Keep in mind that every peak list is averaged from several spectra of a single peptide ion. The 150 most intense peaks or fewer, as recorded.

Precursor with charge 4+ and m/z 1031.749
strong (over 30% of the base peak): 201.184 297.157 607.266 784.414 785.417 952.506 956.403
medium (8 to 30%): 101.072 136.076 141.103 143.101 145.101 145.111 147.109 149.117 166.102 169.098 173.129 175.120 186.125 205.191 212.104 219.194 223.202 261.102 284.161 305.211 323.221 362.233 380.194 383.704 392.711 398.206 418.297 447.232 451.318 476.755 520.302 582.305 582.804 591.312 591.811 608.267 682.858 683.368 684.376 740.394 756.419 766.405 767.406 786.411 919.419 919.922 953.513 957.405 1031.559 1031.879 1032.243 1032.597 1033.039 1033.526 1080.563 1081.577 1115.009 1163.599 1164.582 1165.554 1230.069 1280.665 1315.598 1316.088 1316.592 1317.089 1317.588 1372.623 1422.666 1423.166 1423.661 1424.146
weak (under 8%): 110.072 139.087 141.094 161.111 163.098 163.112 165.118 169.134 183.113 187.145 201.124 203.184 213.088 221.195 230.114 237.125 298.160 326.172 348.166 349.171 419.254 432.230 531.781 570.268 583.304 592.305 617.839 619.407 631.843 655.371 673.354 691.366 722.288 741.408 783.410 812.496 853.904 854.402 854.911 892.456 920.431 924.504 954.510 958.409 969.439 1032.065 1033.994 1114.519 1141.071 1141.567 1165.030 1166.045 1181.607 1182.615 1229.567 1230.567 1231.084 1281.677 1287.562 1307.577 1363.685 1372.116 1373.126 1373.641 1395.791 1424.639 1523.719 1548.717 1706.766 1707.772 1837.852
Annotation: 175.120 -> y_1, 447.232 -> y_4, 607.266 -> y_5, 722.288 -> y_6, 956.403 -> y_8, 1548.717 -> y_10, 853.904 -> y_12++, 1837.852 -> y_13, 919.419 -> y_13++, 1114.519 -> y_16++, 1165.030 -> y_17++, 1229.567 -> y_18++, 1315.598 -> y_20++, 1372.116 -> y_21++, 1422.666 -> y_22++, 362.233 -> b_1, 419.254 -> b_2, 520.302 -> b_3, 683.368 -> b_4, 784.414 -> b_5, 952.506 -> b_7, 1080.563 -> b_8, 1181.607 -> b_9, 1280.665 -> b_10, 766.405 -> b_5-H2O, 1163.599 -> b_9-H2O, 1164.582 -> b_9-NH3, 655.371 -> a_4, 756.419 -> a_5, 924.504 -> a_7, 297.157 -> int. PAQ, 398.206 -> int. TPAQ, 101.072 -> immonium Q, 110.072 -> immonium H, 136.076 -> immonium Y, 305.211 -> cleaved tag, 298.160 -> int. PAQ isotope, 608.267 -> y_5 isotope, 684.376 -> b_4 isotope, 767.406 -> b_5-H2O isotope, 785.417 -> b_5 isotope, 786.411 -> b_5 2nd isotope, 854.402 -> y_12++ isotope, 854.911 -> y_12++ 2nd isotope, 919.922 -> y_13++ isotope, 920.431 -> y_13++ 2nd isotope, 953.513 -> b_7 isotope, 954.510 -> b_7 2nd isotope, 957.405 -> y_8 isotope, 958.409 -> y_8 2nd isotope, 1081.577 -> b_8 isotope, 1115.009 -> y_16++ isotope, 1182.615 -> b_9 isotope, 1230.069 -> y_18++ isotope, 1230.567 -> y_18++ 2nd isotope, 1231.084 -> y_18++ 3rd isotope, 1281.677 -> b_10 isotope, 1316.088 -> y_20++ isotope, 1316.592 -> y_20++ 2nd isotope, 1317.089 -> y_20++ 3rd isotope, 1372.623 -> y_21++ isotope, 1373.126 -> y_21++ 2nd isotope, 1373.641 -> y_21++ 3rd isotope, 1423.166 -> y_22++ isotope, 1423.661 -> y_22++ 2nd isotope, 1424.146 -> y_22++ 3rd isotope
Candidate sequences:
- [iTRAQ8plex]-GGTYTPAQTVTLGDETYQVMSAC[Carbamidomethyl]K[iTRAQ8plex]PHDC[Carbamidomethyl]GSQR | 0.99
Elemental formula: C159[13C]14H275N49[15N]2O59S3 | Theoretical neutral mass: 4122.9659 Da | Bond coverage: 22 of 31 | Protein match: Inhibitor of vertebrate lysozyme (ivy, P0AD59) | Position in protein: 63-94

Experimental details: organism=Escherichia coli. Ions fragmented via HCD.